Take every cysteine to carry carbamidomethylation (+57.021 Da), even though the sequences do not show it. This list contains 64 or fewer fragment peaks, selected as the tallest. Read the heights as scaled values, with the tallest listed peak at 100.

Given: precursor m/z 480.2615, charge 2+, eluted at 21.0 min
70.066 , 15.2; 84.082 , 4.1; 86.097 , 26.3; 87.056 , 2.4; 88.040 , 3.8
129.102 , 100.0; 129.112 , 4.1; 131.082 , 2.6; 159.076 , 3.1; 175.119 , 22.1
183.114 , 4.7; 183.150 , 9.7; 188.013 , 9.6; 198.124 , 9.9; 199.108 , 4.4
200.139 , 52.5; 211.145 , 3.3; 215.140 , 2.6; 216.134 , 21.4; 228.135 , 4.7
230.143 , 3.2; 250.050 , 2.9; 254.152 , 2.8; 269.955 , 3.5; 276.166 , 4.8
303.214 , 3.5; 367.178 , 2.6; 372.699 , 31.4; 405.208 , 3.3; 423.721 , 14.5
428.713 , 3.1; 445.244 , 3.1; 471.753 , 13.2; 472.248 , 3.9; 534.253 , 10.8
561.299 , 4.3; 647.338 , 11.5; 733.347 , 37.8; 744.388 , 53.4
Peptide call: SKPLEETR
Probability correct: 99%
Molecular formula: C40H70N12O15
Error: +0.1 ppm
Source protein: Probable chemotaxis transducer (PA1608, Q9I3B3)
Taxon: Pseudomonas aeruginosa
Assigned peaks: 175.12 (y1), 276.17 (y2), 405.21 (y3), 534.25 (y4), 647.34 (y5), 744.39 (y6), 372.70 (y6(2+)), 216.13 (b2), 198.12 (b2-H2O), 199.11 (b2-NH3), 471.75 (prec-NH3(2+)), 183.15 (internal-PL-CO), 211.15 (internal-PL), 70.07 (imm(P)), 84.08 (imm(K-NH3)), 86.10 (imm(L/I)), 129.11 (imm(R))

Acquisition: The sample was prepared from Pseudomonas aeruginosa PAO1. The enzyme used for digestion was trypsin. These spectra were measured on Q Exactive.